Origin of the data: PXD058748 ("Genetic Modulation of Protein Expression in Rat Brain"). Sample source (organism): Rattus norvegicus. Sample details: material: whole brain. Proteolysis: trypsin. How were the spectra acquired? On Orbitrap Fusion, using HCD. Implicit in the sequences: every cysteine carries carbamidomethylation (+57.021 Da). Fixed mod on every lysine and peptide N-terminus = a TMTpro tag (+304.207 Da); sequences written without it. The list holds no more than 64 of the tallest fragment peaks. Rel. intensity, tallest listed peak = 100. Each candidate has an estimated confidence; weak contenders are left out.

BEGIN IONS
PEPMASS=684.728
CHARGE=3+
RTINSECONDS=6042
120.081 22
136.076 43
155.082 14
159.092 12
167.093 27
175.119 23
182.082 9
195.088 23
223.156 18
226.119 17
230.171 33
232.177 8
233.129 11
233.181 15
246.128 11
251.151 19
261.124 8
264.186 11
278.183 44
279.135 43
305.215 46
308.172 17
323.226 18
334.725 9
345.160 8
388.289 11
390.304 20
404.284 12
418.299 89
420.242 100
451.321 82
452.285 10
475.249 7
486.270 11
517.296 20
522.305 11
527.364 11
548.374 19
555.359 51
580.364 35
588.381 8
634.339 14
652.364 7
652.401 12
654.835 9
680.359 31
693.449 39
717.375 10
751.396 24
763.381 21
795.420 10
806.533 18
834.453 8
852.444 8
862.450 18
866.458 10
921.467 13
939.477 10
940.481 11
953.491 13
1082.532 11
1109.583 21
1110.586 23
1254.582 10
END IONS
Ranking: {"DPYATSLGHLIEK": "99%"}
Elemental formula: C81[13C]14H152N18[15N]4O27; Calculated mass: 2051.1548 Da; Explained intensity: 40%; Bond coverage: 11 of 12; Order taken from the database: L7-G8
Labelled peaks:
imm. Y	136.076
intact tag	305.215
LGH internal	308.172
b1	420.242
y1	451.321
b2	517.296
y2	580.364
a3	652.364
b3	680.359
y3	693.449
b4	751.396
y4	806.533
b5	852.444
b6-H2O	921.467
b6	939.477
b6 M+1	940.481
b8	1109.583
b8 M+1	1110.586